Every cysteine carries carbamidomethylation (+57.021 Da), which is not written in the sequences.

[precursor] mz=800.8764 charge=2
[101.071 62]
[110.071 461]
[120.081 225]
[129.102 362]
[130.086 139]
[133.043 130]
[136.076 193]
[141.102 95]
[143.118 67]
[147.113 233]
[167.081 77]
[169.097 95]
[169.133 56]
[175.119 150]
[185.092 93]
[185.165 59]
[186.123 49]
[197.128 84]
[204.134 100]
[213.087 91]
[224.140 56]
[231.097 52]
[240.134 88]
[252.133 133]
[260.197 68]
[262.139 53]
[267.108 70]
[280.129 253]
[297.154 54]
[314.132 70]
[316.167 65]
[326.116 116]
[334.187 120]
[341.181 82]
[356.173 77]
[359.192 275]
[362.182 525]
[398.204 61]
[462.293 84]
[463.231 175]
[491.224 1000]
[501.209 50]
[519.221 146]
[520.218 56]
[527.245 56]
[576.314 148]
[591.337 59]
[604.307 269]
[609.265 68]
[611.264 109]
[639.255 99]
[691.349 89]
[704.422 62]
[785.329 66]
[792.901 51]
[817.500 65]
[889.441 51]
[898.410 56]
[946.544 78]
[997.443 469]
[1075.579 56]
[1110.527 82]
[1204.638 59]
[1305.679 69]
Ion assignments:
147.113 y1 +K
262.139 y2 +D
359.192 y3 +P
519.221 y4 +C
997.443 y8
1110.527 y9 +I
362.182 b3 +(-17.03)-QLH
491.224 b4 +E
604.307 b5 +I
129.102 y1-H2O
130.086 y1-NH3
341.181 y3-H2O
501.209 y4-H2O
197.128 a2
334.187 a3
463.231 a4
576.314 a5
141.102 internal PA-CO
169.097 internal PA
185.092 internal PD-CO
213.087 internal PD
267.108 internal HE
316.167 internal PAF
639.255 internal PAFYC
101.071 Imm-Q
110.071 Imm-H
120.081 Imm-F
133.043 Imm-C(cam)
136.076 Imm-Y
Candidate: (-17.03)-QLHEIPAFYCPDK
ID confidence: very strong, 99%
Could also be: none close
Modified residues: cyclisation to pyroglutamate on the N-terminus
Elemental formula: C74H105N17O21S
Monoisotopic mass: 1599.7392 Da
Matched intensity: 68%
Bond coverage: 7 of 12
Source protein: Protein FAM117B (FAM117B, Q6P1L5)
Organism: Homo sapiens

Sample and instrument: Sample from Homo sapiens. For these spectra the fragmentation method was HCD.